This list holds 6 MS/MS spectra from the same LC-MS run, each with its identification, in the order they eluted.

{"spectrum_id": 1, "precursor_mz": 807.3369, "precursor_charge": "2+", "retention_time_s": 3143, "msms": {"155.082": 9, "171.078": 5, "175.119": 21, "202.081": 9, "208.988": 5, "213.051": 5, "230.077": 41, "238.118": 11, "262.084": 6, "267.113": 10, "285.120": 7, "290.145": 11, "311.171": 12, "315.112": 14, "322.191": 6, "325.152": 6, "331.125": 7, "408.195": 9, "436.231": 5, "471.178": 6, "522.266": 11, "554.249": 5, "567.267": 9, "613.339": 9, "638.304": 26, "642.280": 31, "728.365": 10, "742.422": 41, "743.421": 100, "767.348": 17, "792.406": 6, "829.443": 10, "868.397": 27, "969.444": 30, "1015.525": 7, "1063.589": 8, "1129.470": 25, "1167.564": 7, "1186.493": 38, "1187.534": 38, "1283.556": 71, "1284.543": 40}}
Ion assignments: y11 1283.56, b2 230.08, y10 1186.49, y11^2+ 642.28, y8 969.44, y7 868.40, y5 638.30, y9 1129.47, y1 175.12, y6 767.35, internal PGC[+57.0215] 315.11, internal PG 155.08, y4 567.27, a2 202.08, b3 331.13, y2 322.19, internal C[+57.0215]T 262.08, b2-NH3 213.05, y3 436.23
Hits:
- DNTPGC[+57.0215]TTEAMNFR	99%
Source protein: thioredoxin-dependent peroxiredoxin (bcp, Q1LLX8)

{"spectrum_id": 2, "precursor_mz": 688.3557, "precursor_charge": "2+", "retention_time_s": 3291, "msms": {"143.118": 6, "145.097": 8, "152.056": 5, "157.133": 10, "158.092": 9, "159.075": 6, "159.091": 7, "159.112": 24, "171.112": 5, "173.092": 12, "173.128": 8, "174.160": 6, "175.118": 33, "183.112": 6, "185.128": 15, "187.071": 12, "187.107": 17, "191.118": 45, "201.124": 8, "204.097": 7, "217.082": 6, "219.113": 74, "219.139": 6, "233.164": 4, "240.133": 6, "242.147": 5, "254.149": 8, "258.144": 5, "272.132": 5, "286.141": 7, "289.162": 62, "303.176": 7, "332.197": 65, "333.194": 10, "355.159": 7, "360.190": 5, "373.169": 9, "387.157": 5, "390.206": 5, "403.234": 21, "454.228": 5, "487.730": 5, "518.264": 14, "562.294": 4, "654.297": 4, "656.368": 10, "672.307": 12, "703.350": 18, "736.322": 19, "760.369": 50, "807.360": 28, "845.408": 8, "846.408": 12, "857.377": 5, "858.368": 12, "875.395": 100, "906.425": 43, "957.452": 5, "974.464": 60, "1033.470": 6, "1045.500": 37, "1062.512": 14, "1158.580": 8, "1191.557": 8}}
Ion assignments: b2 219.11, b3 332.20, y9 760.37, a2 191.12, y1 175.12, b4 403.23, y8 703.35, y6 518.26, y3 333.19, y1-NH3 158.09, y4 390.21, y10-NH3 857.38
Hits:
- AFLAVNGGQGAGSAR	99%
Source protein: Ribonucleoside-diphosphate reductase (nrdA, Q1LIR6)

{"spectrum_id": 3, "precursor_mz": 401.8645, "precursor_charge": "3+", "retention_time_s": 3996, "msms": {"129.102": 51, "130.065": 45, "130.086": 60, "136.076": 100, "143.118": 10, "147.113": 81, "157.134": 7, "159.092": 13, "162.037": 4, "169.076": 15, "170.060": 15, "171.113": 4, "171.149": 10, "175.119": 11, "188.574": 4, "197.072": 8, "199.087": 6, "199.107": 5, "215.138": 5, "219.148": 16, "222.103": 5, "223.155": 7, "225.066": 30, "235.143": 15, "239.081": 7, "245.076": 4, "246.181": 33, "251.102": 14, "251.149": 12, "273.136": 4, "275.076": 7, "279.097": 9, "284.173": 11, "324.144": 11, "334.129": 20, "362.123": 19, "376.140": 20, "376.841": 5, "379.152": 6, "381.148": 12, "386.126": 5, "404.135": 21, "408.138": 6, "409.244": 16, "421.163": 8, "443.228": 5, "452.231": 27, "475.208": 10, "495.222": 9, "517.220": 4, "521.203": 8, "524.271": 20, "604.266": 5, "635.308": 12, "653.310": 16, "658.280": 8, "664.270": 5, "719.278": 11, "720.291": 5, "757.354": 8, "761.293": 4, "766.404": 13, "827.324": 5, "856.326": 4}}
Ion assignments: imm. Y 136.08, y1 147.11, y1-NH3 130.09, y1-H2O 129.10, y2 246.18, y7^2+ 452.23, y4 524.27, y3 409.24, y5 653.31, internal DY-CO 251.10, imm. W 159.09, y6 766.40, y5-H2O 635.31, internal HL 251.15, internal WH 324.14, internal DY 279.10, internal HLED 495.22, b3-NH3 421.16, internal HL-CO 223.16, internal EDY 408.14, y7-H2O^2+ 443.23, internal ED 245.08, a2 273.14
Hits:
- NWHLEDYVK	99%
Source protein: NADH-quinone oxidoreductase subunit F (nuoF, Q1LPV8)

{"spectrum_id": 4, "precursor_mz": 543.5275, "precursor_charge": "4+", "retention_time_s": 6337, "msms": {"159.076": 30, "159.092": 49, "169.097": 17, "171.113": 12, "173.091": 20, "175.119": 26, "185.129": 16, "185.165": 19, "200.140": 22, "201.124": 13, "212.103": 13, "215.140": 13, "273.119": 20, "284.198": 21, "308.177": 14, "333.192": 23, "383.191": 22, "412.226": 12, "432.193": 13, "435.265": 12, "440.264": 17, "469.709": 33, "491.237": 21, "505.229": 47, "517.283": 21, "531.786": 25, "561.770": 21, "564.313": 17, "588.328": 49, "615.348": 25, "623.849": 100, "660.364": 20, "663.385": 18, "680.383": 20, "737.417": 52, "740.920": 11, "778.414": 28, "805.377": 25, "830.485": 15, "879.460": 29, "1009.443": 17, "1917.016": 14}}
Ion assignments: b10^2+ 505.23, b9^2+ 469.71, y7 879.46, y6 778.41, y1 175.12, b11^2+ 561.77, internal LAV 284.20, y5 663.39, b10 1009.44, y4 564.31, b8-H2O^2+ 432.19, y3 435.27
Hits:
- HGYHGETVGALAVTDVEIFR	90%
Source protein: Adenosylmethionine-8-amino-7-oxononanoate aminotransferase (bioA, Q1LS76)

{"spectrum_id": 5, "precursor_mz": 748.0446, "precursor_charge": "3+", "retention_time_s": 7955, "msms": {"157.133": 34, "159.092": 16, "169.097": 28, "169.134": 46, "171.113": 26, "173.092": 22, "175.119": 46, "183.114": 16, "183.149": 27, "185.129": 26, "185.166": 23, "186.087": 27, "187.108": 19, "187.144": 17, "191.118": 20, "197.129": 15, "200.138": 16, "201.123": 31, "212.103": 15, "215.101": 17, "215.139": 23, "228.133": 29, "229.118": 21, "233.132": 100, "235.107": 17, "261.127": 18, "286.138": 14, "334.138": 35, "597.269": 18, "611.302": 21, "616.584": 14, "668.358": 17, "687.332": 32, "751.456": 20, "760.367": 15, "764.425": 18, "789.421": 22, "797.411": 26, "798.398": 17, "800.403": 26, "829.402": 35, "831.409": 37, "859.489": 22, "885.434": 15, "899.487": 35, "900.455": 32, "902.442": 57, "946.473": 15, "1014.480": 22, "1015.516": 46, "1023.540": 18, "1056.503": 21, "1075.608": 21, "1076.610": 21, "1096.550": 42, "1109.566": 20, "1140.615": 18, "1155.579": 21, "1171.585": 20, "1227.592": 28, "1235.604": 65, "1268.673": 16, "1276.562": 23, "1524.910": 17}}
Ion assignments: y8 902.44, y9 1015.52, b10 1096.55, y7 831.41, y2-NH3 201.12, b11 1227.59, b7 797.41, b6 668.36, imm. W 159.09, y2-H2O 200.14, y8-NH3 885.43, y6 760.37
Hits:
- KDVPLDEIEGMLAANNQWAK	90%
Source protein: Aspartate-semialdehyde dehydrogenase (asd, Q1LKH8)

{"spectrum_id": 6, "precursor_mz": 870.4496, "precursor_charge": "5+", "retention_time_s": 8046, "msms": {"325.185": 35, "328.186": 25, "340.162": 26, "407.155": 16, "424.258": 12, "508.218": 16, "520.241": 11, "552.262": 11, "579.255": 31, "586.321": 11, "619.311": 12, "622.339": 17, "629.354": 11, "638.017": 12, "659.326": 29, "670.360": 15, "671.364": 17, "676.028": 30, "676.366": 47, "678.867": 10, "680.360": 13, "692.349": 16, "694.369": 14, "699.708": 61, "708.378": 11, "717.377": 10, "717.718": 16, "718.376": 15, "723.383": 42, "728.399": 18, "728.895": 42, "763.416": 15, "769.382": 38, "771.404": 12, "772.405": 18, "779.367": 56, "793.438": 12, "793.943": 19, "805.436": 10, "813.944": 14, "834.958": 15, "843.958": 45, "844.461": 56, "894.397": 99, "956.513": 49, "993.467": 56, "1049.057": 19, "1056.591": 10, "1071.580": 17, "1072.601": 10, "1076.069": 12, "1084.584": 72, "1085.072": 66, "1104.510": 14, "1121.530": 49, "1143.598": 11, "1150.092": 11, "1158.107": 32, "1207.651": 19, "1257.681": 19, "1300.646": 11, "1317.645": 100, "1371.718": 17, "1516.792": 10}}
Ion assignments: b20^2+ 1084.58, b19^3+ 699.71, y7 779.37, b15^2+ isotope 844.46, b17^2+ 956.51, b18^3+ isotope 676.37, b15^2+ 843.96, b20^3+ 723.38, b7 769.38, internal QPV 325.19, b21^2+ 1158.11, y5 579.26, b18^3+ 676.03, internal PQN 340.16, internal VID 328.19, b19^2+ 1049.06, b14^2+ isotope 793.94, b22^2+ 1207.65, b21^3+ 772.41, internal DYQ 407.16, y6 692.35, y4 508.22, b15-H2O^2+ 834.96, b12^2+ 680.36, b14^2+ 793.44, internal PVQV 424.26, b20-NH3^2+ 1076.07, b17^3+ 638.02, internal IDYQ 520.24, y10-NH3^2+ 552.26, b27^2+ 1516.79, b22^3+ 805.44
Hits:
- ASEPIRDPLKDHLLTPQNAAFVVIDYQPVQVNSIASMDR	90%
Source protein: Isochorismatase hydrolase (ycaC, Q1LFE3)

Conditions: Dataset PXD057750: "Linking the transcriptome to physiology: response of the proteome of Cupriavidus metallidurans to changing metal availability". The biological material was derived from Cupriavidus metallidurans CH34. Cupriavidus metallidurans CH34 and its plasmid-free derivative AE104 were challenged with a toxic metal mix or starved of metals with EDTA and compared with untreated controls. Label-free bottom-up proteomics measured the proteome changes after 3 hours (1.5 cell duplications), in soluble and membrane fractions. Recorded for this sample: medium: Tris-buffered mineral salt medium with sodium gluconate. The proteins were cleaved with trypsin. The fragmentation method was HCD, and the measurements were made on Orbitrap Exploris 480.